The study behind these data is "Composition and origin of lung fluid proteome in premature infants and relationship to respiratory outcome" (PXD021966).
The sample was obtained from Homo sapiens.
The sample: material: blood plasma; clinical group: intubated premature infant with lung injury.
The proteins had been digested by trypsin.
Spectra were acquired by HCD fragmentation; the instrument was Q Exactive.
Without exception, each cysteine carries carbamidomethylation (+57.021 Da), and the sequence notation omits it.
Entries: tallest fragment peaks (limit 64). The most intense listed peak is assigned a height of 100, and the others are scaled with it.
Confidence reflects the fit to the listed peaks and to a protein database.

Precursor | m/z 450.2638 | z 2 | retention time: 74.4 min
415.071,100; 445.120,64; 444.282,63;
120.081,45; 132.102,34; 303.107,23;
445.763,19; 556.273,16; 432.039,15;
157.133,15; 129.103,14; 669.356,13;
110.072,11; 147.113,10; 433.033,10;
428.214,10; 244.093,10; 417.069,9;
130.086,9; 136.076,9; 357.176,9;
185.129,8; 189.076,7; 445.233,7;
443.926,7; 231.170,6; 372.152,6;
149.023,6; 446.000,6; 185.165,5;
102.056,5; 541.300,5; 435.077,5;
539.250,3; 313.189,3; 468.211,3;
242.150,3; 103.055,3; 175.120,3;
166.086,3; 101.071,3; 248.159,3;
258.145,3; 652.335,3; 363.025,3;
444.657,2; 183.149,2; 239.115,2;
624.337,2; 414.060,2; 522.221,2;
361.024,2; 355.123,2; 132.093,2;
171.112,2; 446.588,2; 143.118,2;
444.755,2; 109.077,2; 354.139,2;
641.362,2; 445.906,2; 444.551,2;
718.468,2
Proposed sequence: ALQDQLVL [firm]
Modifications: none | Molecular formula: C40H70N10O13 | Calculated monoisotopic mass: 898.5124 Da | Precursor error: +0.7 ppm | Explained intensity: 18% | Backbone bonds with an ion: 6 of 7 | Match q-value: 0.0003 | Source protein: Angiotensinogen (AGT, P01019) | Neutral mass: 898.513 Da | Termini: one end was not made by the enzyme
Fragment matches: imm. Q (101.071), y1 (132.102), a2 (157.133), b2 (185.129), y2 (231.170), b3 (313.189), b4 (428.214), b5-17 (539.250), b5 (556.273), a6 (641.362), b6-17 (652.335), b6 (669.356)